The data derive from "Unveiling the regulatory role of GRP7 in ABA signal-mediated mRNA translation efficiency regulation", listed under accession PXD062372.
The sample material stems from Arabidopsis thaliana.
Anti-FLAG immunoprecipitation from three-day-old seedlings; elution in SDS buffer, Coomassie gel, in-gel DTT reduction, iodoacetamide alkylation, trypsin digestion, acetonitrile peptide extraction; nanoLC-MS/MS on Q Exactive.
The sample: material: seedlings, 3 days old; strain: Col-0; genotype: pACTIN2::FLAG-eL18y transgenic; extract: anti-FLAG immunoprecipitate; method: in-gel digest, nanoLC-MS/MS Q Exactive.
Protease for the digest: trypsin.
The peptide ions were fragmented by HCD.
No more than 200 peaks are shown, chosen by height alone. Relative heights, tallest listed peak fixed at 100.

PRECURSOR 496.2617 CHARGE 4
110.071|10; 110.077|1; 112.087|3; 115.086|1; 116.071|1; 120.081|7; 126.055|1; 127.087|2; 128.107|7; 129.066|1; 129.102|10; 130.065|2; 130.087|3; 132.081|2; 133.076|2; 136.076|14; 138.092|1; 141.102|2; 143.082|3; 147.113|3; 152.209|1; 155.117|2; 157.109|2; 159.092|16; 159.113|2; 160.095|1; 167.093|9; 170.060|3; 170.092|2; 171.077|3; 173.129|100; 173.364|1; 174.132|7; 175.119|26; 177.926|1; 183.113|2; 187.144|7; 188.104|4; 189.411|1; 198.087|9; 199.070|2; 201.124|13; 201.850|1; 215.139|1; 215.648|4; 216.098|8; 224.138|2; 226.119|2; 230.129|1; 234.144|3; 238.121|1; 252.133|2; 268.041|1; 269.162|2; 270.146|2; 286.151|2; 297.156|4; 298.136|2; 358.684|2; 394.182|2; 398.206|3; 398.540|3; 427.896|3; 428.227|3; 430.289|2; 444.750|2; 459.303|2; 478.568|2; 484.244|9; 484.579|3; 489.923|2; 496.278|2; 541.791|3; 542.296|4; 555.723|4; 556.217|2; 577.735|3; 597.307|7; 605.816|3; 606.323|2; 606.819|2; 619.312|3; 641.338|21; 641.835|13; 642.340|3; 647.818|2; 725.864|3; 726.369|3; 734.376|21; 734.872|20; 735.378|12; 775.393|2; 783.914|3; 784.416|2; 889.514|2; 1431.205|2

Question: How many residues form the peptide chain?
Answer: Number of residues: 16.

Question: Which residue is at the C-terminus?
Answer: Arginine, written R.

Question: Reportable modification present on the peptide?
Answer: Yes, as follows: carbamidomethylation on H9.

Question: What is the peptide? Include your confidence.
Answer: SLNTVWAQH(cam)LSEEVRR
Match probability: 0.85
Other candidates: something else, probability 0.15

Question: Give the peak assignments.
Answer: {"110.071": "immonium H", "112.087": "immonium R-NH3", "157.109": "y1-H2O", "159.092": "immonium W", "160.095": "immonium W isotope", "173.129": "a2", "174.132": "a2 isotope", "175.119": "y1", "183.113": "b2-H2O", "188.104": "internal-NT-CO", "198.087": "internal-NT-H2O", "201.124": "b2", "215.648": "y3++", "216.098": "internal-NT", "230.129": "y5+++", "297.156": "b3-H2O", "298.136": "b3-NH3", "394.182": "internal-AQH(cam)", "398.206": "b4-H2O", "427.896": "y10+++", "428.227": "y10+++ isotope", "430.289": "y3", "444.750": "y7++", "489.923": "y11+++", "541.791": "y8++", "542.296": "y4-NH3", "597.307": "y9-NH3++", "605.816": "y9++", "606.323": "y9++ isotope", "606.819": "y9++ 2nd isotope", "641.338": "y10++", "641.835": "y10++ isotope", "642.340": "y10++ 2nd isotope", "725.864": "y11-NH3++", "726.369": "y11-NH3++ isotope", "734.376": "y11++", "734.872": "y11++ isotope", "735.378": "y11++ 2nd isotope", "783.914": "y12++", "784.416": "y12++ isotope"}

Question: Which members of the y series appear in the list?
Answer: y1, y3, y5, y7, y8, y9, y10, y11 and y12.

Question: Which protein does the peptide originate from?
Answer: Large ribosomal subunit protein uL3z (ARP1, P17094), residues 101 to 116; it is shared, with other genes numbering 6.